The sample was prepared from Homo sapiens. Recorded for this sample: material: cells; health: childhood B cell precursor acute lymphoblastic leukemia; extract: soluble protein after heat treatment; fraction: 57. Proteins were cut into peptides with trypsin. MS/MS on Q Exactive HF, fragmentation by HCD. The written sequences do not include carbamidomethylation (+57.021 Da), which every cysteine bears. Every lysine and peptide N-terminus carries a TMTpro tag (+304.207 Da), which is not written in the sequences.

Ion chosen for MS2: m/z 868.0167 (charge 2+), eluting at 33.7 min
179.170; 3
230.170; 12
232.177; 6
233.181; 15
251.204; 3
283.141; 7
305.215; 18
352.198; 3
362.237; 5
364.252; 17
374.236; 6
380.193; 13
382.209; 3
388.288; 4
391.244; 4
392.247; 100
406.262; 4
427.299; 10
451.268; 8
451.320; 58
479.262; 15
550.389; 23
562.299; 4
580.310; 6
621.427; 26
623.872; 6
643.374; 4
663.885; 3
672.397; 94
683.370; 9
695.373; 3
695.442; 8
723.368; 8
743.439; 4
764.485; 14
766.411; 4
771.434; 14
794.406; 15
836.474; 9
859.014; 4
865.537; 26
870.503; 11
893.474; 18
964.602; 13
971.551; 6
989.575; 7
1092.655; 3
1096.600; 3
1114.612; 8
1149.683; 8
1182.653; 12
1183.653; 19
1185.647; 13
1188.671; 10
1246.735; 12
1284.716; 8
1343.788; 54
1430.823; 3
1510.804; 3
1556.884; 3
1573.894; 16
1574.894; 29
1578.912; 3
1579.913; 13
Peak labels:
451.320 y1 +K
550.389 y2 +V
621.427 y3 +A
764.485 y4 +E[+14.0157]
865.537 y5 +T
964.602 y6 +V
1092.655 y7 +Q
1149.683 y8 +G
1246.735 y9 +P
623.872 y9(2+)
1343.788 y10 +P
672.397 y10(2+)
392.247 b1 +S
643.374 b4 +PPG
771.434 b5 +Q
870.503 b6 +V
971.551 b7 +T
1114.612 b8 +E[+14.0157]
1185.647 b9 +A
1284.716 b10 +V
663.885 y10-17(2+)
1096.600 b8-18
364.252 a1
743.439 a5
859.014 prec-18(2+)
283.141 internal-PGQ
380.193 internal-PPGQ
382.209 internal-PGQV
479.262 internal-PPGQV
580.310 internal-PPGQVT
305.215 cleaved tag
Likeliest peptide: SPPGQVTE[+14.0157]AVK
Est. probability: 0.90
Next best: none close
Chemical formula: C65[13C]14H133N15[15N]4O23
Calculated mass: 1734.0173 Da
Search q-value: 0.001
Source protein: Aldo-keto reductase family 1 member B1 (AKR1B1, P15121)
Position in protein: 23-33
Organism: Homo sapiens
Order not fixed by the main ion series: none